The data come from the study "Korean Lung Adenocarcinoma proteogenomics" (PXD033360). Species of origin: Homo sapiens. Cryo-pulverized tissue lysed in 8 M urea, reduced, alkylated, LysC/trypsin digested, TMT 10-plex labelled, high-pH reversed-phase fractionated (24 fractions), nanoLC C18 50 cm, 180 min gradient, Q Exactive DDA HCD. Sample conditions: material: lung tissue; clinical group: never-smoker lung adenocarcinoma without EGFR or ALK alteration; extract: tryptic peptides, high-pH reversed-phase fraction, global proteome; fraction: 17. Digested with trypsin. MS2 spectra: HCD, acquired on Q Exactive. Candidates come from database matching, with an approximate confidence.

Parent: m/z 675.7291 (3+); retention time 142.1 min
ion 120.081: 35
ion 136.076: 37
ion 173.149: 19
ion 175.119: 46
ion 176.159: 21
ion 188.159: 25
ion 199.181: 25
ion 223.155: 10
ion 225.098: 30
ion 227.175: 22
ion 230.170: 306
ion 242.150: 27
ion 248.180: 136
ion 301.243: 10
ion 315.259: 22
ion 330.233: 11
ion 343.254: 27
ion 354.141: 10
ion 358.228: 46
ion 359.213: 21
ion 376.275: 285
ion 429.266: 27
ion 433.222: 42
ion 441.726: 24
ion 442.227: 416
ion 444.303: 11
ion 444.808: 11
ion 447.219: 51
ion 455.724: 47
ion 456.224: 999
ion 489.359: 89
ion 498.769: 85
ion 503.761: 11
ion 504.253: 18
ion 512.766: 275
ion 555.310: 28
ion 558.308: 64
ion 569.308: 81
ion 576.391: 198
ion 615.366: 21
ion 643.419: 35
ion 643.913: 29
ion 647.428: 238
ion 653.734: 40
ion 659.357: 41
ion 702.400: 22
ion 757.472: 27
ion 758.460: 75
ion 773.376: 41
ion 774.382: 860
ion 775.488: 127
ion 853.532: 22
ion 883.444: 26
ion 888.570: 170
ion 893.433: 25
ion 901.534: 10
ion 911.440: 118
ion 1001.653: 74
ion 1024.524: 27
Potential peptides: {"(tmt)-QAETDHLILQASLK(tmt)": 0.99}
Modified residues: a TMT 6/10/11-plex tag on the N-terminus and a TMT 6/10/11-plex tag on K14
Molecular formula: C84[13C]8H155N21[15N]2O27
Mass error: -0.8 ppm
Matched intensity: 77%
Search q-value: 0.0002
Protein match: GRIP and coiled-coil domain-containing protein 2 (GCC2, Q8IWJ2)
Location: 1237-1250
Organism: Homo sapiens
Precursor neutral mass: 2024.165 Da
Marked peaks:
376.275: y1
489.359: y2
576.391: y3
647.428: y4
775.488: y5
888.570: y6
1001.653: y7
358.228: b1
429.266: b2
558.308: b3
659.357: b4
774.382: b5
911.440: b6
456.224: b6++
1024.524: b7
512.766: b7++
569.308: b8++
757.472: y5-H2O
758.460: y5-NH3
893.433: b6-H2O
447.219: b6-H2O++
503.761: b7-H2O++
504.253: b7-NH3++
330.233: a1
883.444: a6
199.181: internal LI-CO
227.175: internal LI
242.150: internal LQ
354.141: internal TDH
230.170: intact tag